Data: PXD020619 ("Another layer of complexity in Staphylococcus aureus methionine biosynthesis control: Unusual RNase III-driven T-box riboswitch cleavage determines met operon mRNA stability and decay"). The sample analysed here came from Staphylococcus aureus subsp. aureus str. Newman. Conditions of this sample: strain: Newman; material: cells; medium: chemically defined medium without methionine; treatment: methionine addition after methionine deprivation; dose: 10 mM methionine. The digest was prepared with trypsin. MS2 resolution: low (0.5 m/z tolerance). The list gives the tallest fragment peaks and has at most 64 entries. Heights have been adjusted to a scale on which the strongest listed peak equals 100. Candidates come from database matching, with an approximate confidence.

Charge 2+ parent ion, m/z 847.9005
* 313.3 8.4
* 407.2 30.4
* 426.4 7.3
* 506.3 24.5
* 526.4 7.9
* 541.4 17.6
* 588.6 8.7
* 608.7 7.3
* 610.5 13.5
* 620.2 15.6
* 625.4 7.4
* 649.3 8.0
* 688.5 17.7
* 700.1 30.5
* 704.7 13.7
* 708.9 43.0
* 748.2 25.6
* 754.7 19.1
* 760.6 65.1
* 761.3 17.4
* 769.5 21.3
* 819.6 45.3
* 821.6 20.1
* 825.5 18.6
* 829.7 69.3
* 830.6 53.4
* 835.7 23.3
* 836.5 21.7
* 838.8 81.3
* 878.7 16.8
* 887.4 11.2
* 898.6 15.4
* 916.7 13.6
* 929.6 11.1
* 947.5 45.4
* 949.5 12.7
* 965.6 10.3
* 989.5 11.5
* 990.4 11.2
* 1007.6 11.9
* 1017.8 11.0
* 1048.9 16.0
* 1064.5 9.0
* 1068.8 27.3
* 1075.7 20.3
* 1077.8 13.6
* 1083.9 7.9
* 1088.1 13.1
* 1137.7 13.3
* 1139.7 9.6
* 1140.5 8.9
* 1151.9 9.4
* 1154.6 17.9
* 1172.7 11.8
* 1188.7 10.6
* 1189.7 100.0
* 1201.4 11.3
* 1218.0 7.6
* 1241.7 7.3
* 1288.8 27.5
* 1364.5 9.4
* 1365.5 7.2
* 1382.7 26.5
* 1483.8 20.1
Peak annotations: [(313.3, "y3 +TGK(+8.01)"), (426.4, "y4 +L"), (541.4, "y5 +D"), (688.5, "y6 +F"), (819.6, "y7 +M"), (947.5, "y8 +Q"), (1075.7, "y9 +Q"), (1189.7, "y10 +N"), (1288.8, "y11 +V"), (708.9, "y12^2 +Q"), (407.2, "b3 +DYQ"), (506.3, "b4 +V"), (1007.6, "b8"), (1154.6, "b9 +F"), (1382.7, "b11 +DL"), (1483.8, "b12 +T"), (929.6, "y8-H2O"), (1172.7, "y10-NH3"), (700.1, "y12-H2O^2"), (989.5, "b8-H2O"), (1241.7, "a10"), (838.8, "precursor-H2O^2")]
Best candidate: DYQVNQQMFDLTGK(+8.01) (confident, 99%)
Modified residues: a heavy SILAC label on K14; Calculated mass: 1693.7861 Da; Backbone bonds with an ion: 11 of 13; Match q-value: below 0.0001; Protein match: Ornithine carbamoyltransferase, catabolic (arcB, P65601); Measured neutral mass: 1693.786 Da; Residues the ladder does not order: D1-Y2, G13-K14